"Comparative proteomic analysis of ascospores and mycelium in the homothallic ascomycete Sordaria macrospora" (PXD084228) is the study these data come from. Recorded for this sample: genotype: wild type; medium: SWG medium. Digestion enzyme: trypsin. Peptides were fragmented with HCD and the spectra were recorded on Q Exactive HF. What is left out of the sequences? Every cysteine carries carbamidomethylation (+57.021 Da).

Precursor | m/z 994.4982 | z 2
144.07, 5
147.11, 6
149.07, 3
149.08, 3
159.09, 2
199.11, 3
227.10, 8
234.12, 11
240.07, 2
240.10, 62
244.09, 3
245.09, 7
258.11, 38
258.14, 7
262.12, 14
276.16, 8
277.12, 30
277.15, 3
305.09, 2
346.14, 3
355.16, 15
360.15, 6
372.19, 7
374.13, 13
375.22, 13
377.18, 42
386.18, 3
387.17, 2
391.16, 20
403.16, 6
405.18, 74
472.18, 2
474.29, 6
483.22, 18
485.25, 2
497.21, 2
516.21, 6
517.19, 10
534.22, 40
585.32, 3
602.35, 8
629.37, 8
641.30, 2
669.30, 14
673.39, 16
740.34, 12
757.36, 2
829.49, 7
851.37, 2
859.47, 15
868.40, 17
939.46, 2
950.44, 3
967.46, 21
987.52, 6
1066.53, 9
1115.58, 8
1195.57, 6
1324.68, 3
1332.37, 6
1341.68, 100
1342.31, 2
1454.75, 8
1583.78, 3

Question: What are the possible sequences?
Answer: (ac)-TNFEIPEQQWAQVVEK
Match probability: 0.99
Not ruled out: -

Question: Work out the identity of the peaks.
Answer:
mz,ion
147.11,y1
276.16,y2
375.22,y3
474.29,y4
602.35,y5
673.39,y6
859.47,y7
987.52,y8
1115.58,y9
1341.68,y11
144.07,b1
258.11,b2
405.18,b3
534.22,b4
258.14,y2-H2O
585.32,y5-NH3
240.10,b2-H2O
387.17,b3-H2O
516.21,b4-H2O
517.19,b4-NH3
377.18,a3
199.11,int. PE-CO
227.10,int. PE
234.12,int. NF-CO
262.12,int. NF
277.12,int. FE
355.16,int. PEQ
386.18,int. QWA
391.16,int. NFE
483.22,int. PEQQ
485.25,int. WAQV
669.30,int. PEQQW
740.34,int. PEQQWA
159.09,imm W

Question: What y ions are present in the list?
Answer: y1, y2, y3, y4, y5, y6, y7, y8, y9 and y11.

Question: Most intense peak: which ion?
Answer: The identity of the m/z 1341.68 peak is y11: the last 11 residues (PEQQWAQVVEK), charge 1+.